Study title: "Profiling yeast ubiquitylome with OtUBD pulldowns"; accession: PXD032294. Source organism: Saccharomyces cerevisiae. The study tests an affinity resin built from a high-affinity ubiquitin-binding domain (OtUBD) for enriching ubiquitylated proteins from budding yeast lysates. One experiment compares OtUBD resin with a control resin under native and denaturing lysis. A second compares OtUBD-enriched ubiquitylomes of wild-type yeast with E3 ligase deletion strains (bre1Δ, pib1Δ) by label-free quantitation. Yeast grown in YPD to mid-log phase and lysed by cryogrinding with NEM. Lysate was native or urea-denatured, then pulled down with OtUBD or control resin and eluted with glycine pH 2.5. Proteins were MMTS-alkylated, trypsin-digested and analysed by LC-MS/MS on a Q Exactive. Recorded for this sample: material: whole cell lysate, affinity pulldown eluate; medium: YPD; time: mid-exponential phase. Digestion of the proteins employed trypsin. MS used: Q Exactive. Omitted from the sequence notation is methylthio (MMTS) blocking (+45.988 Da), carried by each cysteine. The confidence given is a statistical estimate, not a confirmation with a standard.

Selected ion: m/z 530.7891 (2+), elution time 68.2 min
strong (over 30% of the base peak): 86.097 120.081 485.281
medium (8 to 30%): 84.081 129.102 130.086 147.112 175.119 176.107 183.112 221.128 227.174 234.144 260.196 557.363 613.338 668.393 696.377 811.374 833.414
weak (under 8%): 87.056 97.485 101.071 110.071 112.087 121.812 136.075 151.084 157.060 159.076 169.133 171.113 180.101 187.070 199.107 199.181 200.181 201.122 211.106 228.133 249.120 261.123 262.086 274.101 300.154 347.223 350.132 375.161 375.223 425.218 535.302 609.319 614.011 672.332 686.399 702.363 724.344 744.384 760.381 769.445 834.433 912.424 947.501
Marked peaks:
ion	m/z
y1 +K	147.112
y2 +S	234.144
y3 +L	347.223
y5 +PL	557.363
y6 +E	686.399
b2 +LN	228.133
y1-H2O	129.102
y1-NH3	130.086
y6-H2O	668.393
y7-CH4SO	769.445
b2-NH3	211.106
immonium K-NH3	84.081
immonium L/I	86.097
immonium N	87.056
Peptide call: LNM(ox)EPLLSK [99%]
Formula: C46H81N11O15S | Monoisotopic mass: 1059.5634 Da | Precursor error: +0.2 ppm | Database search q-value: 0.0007 | Protein: Arrestin-related trafficking adapter 3 (ALY2, P47029) | Protein positions: 904-912 | Observed mass: 1059.564 Da | Order not shown by the fragments: L1-N2, P5-L6